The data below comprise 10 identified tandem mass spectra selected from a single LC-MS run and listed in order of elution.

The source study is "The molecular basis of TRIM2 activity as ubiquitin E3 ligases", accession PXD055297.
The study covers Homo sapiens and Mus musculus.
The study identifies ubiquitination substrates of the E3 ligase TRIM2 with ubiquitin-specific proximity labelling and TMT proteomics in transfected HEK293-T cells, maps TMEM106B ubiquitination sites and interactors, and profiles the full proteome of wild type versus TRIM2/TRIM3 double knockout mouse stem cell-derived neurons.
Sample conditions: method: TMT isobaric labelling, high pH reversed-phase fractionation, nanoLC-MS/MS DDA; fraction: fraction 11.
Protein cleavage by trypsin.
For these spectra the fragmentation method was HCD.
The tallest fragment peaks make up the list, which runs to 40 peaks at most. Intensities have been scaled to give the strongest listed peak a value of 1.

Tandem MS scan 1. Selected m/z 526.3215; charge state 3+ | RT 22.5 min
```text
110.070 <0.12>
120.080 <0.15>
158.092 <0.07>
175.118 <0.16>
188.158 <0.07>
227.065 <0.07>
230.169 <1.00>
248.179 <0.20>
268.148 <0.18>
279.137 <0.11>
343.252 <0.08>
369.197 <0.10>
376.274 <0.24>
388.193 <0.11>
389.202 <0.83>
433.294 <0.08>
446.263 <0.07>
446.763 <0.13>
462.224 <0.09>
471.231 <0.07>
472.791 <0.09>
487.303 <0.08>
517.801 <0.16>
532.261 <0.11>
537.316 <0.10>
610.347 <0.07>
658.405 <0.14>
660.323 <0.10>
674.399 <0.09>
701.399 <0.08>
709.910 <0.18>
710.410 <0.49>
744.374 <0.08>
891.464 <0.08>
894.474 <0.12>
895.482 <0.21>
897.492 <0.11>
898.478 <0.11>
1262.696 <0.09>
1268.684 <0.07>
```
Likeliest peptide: [+229.1629]-VK[+229.1629]EEEQK[+229.1629] - 0.85; something unlisted - 0.15
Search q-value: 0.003
Labelled peaks: whole tag (230.169); y1 (376.274); b4^2+ (472.791); y2-17 (487.303); b5^2+ (537.316); y5 (891.464)

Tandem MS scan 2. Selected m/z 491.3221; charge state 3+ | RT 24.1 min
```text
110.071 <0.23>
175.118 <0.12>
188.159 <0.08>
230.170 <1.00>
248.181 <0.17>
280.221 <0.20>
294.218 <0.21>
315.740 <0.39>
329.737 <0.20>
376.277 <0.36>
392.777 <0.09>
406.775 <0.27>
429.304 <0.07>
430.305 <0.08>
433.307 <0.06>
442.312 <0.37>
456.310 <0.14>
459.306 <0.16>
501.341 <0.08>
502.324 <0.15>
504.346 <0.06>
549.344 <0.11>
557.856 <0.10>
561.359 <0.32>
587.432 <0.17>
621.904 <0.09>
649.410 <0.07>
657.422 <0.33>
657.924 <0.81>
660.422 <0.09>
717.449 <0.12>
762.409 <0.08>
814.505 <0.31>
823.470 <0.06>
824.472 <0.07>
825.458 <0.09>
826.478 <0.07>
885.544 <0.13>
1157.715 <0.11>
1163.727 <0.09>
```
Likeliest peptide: [+229.1629]-K[+229.1629]APGVANK[+229.1629] - 0.99
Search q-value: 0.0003
Labelled peaks: whole tag (230.170); b1^2+ (294.218); b2^2+ (329.737); y1 (376.277); b4^2+ (406.775); b5^2+ (456.310); y3 (561.359); b1 (587.432); y4 (660.422); y5 (717.449); y6 (814.505); y7 (885.544)

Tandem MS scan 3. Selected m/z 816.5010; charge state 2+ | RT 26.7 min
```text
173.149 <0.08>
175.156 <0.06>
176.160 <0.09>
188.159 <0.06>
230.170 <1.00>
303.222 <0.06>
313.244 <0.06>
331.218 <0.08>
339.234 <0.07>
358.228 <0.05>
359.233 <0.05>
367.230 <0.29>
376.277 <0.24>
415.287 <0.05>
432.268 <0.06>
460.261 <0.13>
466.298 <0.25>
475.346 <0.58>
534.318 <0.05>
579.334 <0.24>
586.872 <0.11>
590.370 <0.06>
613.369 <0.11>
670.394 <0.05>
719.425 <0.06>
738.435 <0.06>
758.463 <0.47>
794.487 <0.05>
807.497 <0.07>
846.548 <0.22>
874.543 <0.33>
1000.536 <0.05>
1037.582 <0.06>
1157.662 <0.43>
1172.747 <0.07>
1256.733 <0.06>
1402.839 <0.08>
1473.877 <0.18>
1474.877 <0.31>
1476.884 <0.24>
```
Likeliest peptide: [+229.1629]-TEGK[+229.1629]PADVK[+229.1629] - 0.99
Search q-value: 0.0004
Labelled peaks: whole tag (230.170); a1 (303.222); b1 (331.218); y1 (376.277); int GK[+229.1629] (415.287); a2 (432.268); b2 (460.261); y2 (475.346); b7^2+ (579.334); y7^2+ (586.872); y3 (590.370); y5 (758.463); precursor-18^2+ (807.497); a4 (846.548); b4 (874.543); b7 (1157.662); y7 (1172.747); b8 (1256.733)

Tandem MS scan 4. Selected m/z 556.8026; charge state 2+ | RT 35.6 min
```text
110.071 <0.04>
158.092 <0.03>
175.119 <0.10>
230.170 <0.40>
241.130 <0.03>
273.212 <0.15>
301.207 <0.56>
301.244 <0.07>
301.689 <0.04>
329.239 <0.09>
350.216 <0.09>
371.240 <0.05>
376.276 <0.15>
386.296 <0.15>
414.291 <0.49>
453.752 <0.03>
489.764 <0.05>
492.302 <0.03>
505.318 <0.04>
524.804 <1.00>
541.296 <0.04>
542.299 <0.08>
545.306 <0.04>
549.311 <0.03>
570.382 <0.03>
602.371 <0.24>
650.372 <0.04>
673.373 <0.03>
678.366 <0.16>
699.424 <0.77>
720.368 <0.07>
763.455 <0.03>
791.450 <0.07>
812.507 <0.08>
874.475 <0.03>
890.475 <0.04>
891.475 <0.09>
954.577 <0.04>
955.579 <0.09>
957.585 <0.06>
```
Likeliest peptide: [+229.1629]-VYGELM[+15.9949]R - 0.90
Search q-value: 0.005
Labelled peaks: y1-17 (158.092); y1 (175.119); whole tag (230.170); a1 (301.244); b1 (329.239); y3-64 (371.240); b2 (492.302); precursor-64^2+ (524.804); a4 (650.372); b4 (678.366); y6-64 (720.368); a5 (763.455); b5 (791.450)

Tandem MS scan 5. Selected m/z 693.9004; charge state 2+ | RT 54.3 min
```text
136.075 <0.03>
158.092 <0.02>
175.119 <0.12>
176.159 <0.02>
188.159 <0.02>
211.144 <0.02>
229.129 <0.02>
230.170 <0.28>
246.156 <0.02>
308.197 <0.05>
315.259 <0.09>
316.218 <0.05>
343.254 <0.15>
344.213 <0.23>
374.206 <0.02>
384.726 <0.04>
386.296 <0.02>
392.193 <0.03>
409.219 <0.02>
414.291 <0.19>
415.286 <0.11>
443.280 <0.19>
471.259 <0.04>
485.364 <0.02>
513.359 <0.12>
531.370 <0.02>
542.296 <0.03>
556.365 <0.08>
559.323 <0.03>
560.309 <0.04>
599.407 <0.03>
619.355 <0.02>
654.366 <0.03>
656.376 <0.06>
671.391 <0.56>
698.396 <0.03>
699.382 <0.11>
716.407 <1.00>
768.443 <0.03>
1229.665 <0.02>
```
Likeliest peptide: [+229.1629]-NVIDPPIYAR - 0.99
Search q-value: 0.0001
Labelled peaks: imm. Y (136.075); y1-17 (158.092); y1 (175.119); int PI (211.144); y2-17 (229.129); whole tag (230.170); y2 (246.156); int PPI (308.197); a1 (316.218); b1 (344.213); int PIY (374.206); y3-17 (392.193); y3 (409.219); a2 (415.286); b2 (443.280); int PPIY (471.259); int PPIYA (542.296); b3 (556.365); y5 (619.355); b4-17 (654.366); b4 (671.391); y6-17 (699.382); y6 (716.407); b5 (768.443)

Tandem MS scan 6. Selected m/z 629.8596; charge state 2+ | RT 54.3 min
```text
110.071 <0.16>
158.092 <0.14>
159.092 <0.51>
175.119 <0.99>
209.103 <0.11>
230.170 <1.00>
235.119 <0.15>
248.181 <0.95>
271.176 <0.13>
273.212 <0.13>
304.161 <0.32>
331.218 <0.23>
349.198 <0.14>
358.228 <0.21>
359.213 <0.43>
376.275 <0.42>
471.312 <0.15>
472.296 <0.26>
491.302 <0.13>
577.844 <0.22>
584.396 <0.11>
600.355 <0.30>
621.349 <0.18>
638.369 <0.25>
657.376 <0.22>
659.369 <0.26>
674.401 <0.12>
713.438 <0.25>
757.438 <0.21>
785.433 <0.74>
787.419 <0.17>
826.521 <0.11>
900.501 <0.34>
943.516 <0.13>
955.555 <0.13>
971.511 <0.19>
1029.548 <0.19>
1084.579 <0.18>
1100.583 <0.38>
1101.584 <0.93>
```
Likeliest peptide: [+229.1629]-ELQGQWLR - 0.99
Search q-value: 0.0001
Labelled peaks: y1-17 (158.092); imm. W (159.092); y1 (175.119); whole tag (230.170); y2-17 (271.176); a1 (331.218); b1 (359.213); b2 (472.296); b3 (600.355); precursor-17^2+ (621.349); b4 (657.376); a5 (757.438); b5 (785.433); y6 (787.419); y7 (900.501); a6 (943.516); b6 (971.511)

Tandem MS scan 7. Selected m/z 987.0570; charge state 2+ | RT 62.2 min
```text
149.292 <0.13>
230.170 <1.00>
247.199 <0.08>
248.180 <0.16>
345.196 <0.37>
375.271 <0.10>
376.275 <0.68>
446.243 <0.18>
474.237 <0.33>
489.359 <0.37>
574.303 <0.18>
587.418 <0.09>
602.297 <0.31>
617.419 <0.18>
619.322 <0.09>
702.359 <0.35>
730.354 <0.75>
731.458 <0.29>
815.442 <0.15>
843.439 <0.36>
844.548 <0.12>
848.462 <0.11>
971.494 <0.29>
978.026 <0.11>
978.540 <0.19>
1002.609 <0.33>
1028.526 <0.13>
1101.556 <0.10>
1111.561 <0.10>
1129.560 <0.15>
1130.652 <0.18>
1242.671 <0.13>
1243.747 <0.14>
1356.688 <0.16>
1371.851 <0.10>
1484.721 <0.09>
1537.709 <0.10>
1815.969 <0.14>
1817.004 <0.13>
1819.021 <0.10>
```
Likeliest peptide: [+229.1629]-DEQQLQGTINQLK[+229.1629] - 0.99
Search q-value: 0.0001
Labelled peaks: whole tag (230.170); b1 (345.196); y1 (376.275); a2 (446.243); b2 (474.237); y2 (489.359); a3 (574.303); b3 (602.297); y3 (617.419); a4 (702.359); b4 (730.354); y4 (731.458); a5 (815.442); b5 (843.439); y5 (844.548); b6 (971.494); precursor-17^2+ (978.540); y7 (1002.609); b7 (1028.526); b8-18 (1111.561); b8 (1129.560); y8 (1130.652); y9 (1243.747); b10 (1356.688)

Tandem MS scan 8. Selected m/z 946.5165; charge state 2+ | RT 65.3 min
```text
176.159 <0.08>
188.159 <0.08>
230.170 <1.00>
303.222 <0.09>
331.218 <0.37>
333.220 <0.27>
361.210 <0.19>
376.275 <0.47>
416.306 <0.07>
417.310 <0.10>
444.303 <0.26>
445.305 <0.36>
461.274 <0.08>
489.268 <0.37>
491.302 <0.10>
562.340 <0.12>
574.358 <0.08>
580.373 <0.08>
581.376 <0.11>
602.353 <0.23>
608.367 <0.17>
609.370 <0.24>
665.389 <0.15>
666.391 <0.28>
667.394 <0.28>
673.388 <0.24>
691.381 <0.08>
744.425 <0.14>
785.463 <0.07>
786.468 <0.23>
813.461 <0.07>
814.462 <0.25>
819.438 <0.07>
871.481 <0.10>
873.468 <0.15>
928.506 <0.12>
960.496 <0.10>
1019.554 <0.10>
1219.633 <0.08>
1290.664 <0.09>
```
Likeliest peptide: [+229.1629]-MQLAAESLQEADK[+229.1629] - 0.99
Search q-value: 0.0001
Labelled peaks: whole tag (230.170); b1 (361.210); y1 (376.275); a2 (461.274); b2 (489.268); y2 (491.302); y3 (562.340); a3 (574.358); b3 (602.353); b4 (673.388); y4 (691.381); b5 (744.425); y5 (819.438); b6 (873.468); b7 (960.496); y7 (1019.554); y9 (1219.633); y10 (1290.664)

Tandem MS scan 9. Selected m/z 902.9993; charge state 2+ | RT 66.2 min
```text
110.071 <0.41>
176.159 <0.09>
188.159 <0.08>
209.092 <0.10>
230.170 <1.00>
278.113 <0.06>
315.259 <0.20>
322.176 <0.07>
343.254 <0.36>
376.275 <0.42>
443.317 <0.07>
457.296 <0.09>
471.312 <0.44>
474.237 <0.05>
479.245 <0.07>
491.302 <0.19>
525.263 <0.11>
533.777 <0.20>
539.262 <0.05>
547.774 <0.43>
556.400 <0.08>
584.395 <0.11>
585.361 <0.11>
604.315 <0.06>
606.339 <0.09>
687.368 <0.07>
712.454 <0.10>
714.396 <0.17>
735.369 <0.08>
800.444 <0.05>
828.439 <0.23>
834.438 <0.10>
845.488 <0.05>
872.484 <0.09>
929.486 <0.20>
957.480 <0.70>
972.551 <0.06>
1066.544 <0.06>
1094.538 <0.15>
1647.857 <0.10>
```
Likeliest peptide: [+229.1629]-LQIQC[+57.0215]VVEDDK[+229.1629] - 0.99
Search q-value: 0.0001
Labelled peaks: whole tag (230.170); a1 (315.259); b1 (343.254); y1 (376.275); a2 (443.317); b2 (471.312); y2 (491.302); a3 (556.400); b3 (584.395); b4 (712.454); y4 (735.369); y5 (834.438); b5 (872.484)

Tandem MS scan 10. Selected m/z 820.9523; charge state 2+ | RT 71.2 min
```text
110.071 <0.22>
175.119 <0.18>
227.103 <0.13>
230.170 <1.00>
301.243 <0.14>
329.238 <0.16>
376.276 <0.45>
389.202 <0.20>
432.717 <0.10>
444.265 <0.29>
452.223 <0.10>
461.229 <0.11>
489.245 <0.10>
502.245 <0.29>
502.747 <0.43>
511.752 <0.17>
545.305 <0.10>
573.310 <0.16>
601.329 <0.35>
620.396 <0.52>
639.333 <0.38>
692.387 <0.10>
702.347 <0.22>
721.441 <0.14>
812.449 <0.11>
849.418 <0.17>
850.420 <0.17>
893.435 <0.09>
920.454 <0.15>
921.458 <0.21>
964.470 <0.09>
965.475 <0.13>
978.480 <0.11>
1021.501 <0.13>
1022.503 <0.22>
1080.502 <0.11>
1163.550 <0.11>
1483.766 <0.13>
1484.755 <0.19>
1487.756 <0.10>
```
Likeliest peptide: [+229.1629]-VDEEFATPFK[+229.1629] - 0.99
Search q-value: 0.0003
Labelled peaks: whole tag (230.170); a1 (301.243); b1 (329.238); y1 (376.276); b2 (444.265); b3 (573.310); y3 (620.396); b4 (702.347); y4 (721.441); b5 (849.418); b5 isotope (850.420); b6 (920.454); b7 (1021.501)
Further peaks fit a co-eluting peptide: [+229.1629]-FFDHSGTLVM[+15.9949]DAYEPEISR (3+, m/z 820.40): y1 (175.119); y5 (601.329); b3 (639.333); y7 (893.435); y8 (964.470)